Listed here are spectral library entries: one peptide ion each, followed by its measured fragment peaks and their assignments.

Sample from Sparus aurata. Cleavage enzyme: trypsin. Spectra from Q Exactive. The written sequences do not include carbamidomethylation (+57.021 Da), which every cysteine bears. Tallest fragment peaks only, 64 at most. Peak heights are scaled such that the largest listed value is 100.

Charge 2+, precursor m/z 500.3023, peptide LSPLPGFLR
70.066:89 imm(P)
72.081:16
74.061:6
84.045:6
84.081:25
86.097:100 imm(L/I)
87.056:2
88.040:5
91.055:5
101.071:3
102.055:6
104.053:5
110.071:8
119.049:8
120.081:9 imm(F)
124.087:5
125.107:2
129.102:16
130.065:3
130.086:14
136.075:71
141.102:2
147.044:6
147.113:15
155.117:3
156.102:2
157.097:2 int SP-CO
159.091:3
167.081:2 int SP-H2O
173.128:22 a2
175.119:9 y1
183.113:5 b2-H2O
183.149:65 int PL-CO
185.092:4 int SP
201.123:60 b2
211.144:30 int PL
215.139:2
217.081:4
229.118:6
246.134:2
258.144:2
278.152:7
280.165:5 b3-H2O
288.203:2 y2
295.176:29 y5++
298.175:5 b3
302.149:3 int PGF
351.717:3 y6++
380.144:8
391.237:3
400.243:4 y7++
492.292:5 y4
493.228:2
554.299:3
572.317:4 y5-NH3
589.344:95 y5
657.794:2
666.779:2
669.329:2
670.403:3
702.428:4 y6
715.303:4
770.373:6
799.480:21 y7
Estimated probability: 99%